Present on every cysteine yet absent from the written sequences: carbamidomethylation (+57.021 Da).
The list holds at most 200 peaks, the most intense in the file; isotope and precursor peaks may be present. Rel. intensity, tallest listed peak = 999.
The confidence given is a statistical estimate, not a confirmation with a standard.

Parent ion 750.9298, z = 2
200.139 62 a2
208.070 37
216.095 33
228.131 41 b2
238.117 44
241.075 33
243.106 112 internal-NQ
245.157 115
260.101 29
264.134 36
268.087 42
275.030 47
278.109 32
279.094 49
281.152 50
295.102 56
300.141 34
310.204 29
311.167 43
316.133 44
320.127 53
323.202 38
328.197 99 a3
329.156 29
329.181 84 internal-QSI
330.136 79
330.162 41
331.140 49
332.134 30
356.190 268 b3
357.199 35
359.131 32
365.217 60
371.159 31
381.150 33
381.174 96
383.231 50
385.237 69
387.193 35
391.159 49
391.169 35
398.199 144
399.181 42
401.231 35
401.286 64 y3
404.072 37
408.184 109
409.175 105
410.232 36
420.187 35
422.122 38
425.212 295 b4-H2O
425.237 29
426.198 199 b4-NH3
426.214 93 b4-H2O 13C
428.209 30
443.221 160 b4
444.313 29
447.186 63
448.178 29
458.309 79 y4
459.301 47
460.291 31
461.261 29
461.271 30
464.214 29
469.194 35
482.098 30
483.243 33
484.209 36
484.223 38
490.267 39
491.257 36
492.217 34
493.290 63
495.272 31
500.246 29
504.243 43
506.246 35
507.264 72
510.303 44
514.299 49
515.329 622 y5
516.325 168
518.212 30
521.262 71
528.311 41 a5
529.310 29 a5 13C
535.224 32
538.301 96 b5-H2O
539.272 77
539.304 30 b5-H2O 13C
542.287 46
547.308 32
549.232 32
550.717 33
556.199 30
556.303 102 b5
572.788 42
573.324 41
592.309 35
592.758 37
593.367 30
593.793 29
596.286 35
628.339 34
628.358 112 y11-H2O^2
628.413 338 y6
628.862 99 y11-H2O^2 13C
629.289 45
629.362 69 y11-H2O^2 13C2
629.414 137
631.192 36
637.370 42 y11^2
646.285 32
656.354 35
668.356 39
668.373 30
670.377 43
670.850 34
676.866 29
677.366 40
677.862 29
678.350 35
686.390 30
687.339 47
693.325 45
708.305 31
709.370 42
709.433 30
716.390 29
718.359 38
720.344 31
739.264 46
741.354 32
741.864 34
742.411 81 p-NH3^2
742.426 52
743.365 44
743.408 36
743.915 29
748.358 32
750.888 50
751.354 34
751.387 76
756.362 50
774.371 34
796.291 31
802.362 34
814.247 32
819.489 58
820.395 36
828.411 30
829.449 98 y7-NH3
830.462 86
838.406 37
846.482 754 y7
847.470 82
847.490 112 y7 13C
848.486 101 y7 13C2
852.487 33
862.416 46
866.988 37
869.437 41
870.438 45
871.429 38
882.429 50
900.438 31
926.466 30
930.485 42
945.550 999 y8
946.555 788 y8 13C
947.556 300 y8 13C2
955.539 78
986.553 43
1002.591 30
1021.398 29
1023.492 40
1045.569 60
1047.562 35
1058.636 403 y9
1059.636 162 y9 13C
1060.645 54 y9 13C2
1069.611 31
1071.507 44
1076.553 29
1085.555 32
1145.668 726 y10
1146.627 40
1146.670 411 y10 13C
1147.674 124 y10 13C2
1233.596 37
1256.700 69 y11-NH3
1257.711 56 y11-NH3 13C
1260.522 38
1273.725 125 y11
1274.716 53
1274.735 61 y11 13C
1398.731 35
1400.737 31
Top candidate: INQSIVW[+31.9898]IGGILR
Chance of being right: 90%
Calculated mass: 1499.8460 Da; Error: -0.6 ppm; Bond coverage: 9 of 12; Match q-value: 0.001; Source protein: Proteoglycan 3 (Prg3, Q9JL95); Position in protein: 153-165; Observed mass: 1499.845 Da; Order taken from the database: I1-N2, I11-R13

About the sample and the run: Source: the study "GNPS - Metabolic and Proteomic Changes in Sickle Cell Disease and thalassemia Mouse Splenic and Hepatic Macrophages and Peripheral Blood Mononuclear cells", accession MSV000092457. Sample: Mus musculus. Experimental condition: material: spleen macrophages; health: beta-thalassemia; genotype: Hbbth3/+ (heterozygous beta1/beta2 globin deletion). Protease: trypsin. Instrument | timsTOF Pro 2.